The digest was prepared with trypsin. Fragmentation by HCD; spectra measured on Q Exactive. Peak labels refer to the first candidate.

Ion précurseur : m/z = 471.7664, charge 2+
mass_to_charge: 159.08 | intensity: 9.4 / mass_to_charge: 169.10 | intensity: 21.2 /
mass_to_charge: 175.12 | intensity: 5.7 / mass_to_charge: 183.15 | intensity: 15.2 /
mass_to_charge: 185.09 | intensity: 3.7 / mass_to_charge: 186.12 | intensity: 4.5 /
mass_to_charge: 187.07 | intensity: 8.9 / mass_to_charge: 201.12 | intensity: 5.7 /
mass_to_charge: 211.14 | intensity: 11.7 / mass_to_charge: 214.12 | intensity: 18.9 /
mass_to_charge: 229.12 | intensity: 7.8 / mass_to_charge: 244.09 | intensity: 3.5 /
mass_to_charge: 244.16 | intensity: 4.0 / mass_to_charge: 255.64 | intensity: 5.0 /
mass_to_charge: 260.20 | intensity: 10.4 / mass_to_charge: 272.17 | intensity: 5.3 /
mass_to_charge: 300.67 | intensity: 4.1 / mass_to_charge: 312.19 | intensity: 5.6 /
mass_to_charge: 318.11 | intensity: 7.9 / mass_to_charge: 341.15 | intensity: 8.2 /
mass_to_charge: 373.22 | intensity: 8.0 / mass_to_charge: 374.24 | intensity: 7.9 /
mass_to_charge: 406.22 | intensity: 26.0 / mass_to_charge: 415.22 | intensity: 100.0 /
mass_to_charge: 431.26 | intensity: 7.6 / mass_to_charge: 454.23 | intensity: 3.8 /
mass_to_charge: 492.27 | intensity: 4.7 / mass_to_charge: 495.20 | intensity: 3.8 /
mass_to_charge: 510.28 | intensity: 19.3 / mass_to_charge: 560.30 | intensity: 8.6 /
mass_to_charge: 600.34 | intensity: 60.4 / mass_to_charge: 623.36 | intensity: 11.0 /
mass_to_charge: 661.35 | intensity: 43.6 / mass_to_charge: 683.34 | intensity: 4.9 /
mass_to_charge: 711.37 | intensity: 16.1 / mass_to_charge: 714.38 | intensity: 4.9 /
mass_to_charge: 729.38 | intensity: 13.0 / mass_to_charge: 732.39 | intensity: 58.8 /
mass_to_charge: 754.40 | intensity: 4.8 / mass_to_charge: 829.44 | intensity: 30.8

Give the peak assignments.
y2 +IK at 260.20, y3 +N at 374.24, y4 +G at 431.26, y5 +E at 560.30, y6 +T at 661.35, y7 +A at 732.39, y8 +P at 829.44, y8^2 at 415.22, b2 +LP at 211.14, b7 at 683.34, y7-H2O at 714.38, y8-H2O^2 at 406.22, a2 at 183.15, EG-CO internal at 159.08, PA internal at 169.10, EG internal at 187.07

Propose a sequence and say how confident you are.
1) LPATEGNIK [very strong, 99%]

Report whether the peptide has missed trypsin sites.
Count: 0.

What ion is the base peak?
m/z 415.22 is y8^2: the last 8 residues (PATEGNIK), charge 2+.

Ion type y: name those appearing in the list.
y2, y3, y4, y5, y6, y7 and y8.